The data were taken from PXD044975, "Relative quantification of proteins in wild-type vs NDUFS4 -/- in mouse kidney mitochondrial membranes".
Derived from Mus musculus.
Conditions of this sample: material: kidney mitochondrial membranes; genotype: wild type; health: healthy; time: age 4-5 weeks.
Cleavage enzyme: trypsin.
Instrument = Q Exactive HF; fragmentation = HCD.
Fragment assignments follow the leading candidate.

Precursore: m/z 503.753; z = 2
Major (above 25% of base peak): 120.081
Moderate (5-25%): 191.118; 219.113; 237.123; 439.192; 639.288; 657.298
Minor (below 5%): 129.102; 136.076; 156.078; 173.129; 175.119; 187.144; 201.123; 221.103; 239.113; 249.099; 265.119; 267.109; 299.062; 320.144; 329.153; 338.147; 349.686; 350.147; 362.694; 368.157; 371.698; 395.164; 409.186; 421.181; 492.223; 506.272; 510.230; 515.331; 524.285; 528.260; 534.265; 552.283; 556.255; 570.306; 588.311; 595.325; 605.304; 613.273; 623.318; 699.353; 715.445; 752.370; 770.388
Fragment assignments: 120.081 imm. F; 191.118 a2; 219.113 b2; 221.103 int HT-H2O; 237.123 y2; 239.113 int HT; 249.099 int EH-H2O; 267.109 int EH; 320.144 b6-H2O^2+; 329.153 b6^2+; 338.147 int AEH; 350.147 int EHT-H2O; 368.157 int EHT; 409.186 int AAEH; 439.192 int AEHT; 528.260 a5; 556.255 b5; 570.306 y5-H2O; 588.311 y5; 639.288 b6-H2O; 657.298 b6; 699.353 y6-H2O; 752.370 b7-H2O; 770.388 b7
Candidate: FAAEHTIFA (confidence 0.95)
Modifications: none | Calculated mass: 1005.4920 Da | Explained intensity: 79% | Bonds covered: 5 of 8 | Measured neutral mass: 1005.491 Da | Termini: one end was not made by the enzyme | Residues whose order the peaks leave open: F1-A2, A3-E4, F8-A9